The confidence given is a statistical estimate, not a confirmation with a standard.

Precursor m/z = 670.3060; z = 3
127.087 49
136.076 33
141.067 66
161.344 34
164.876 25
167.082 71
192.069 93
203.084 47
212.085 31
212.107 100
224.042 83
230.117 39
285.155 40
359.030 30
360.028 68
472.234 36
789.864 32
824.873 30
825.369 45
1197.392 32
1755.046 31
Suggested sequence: GTAMAYDQIDGAPEERER (confidence 60%)
Measured neutral mass: 2007.896 Da
Identified fragments:
136.076 immonium Y
141.067 b2-H2O
212.107 b3-H2O
230.117 b3
472.234 y8++
824.873 y14++
825.369 y14++ M+1

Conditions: The sample material stems from Bacillus subtilis subsp. subtilis str. 168. The sample: strain: 168. The proteins underwent trypsin digestion. The mass spectrometer was Q Exactive.